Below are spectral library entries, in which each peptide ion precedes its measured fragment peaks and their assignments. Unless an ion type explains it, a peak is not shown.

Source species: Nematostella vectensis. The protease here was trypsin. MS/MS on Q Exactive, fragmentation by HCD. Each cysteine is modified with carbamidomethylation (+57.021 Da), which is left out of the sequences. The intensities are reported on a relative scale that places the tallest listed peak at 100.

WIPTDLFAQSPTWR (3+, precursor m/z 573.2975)
120.0810		100 imm F;
159.0918		13 imm W;
175.1193		9 y(1);
272.1758		47 a(2);
280.1528		5 y(4)²⁺;
296.1246		5 internal PTD-H2O;
300.1688		5 b(2);
314.1345		24 internal PTD;
427.2209		13 internal IPTD;
462.2405		4 y(3);
559.3007		22 y(4);
646.3307		29 y(5);
726.3829		5 b(6);
774.3915		14 y(6);
845.4302		19 y(7);
992.4968		9 y(8)
ID confidence: 0.99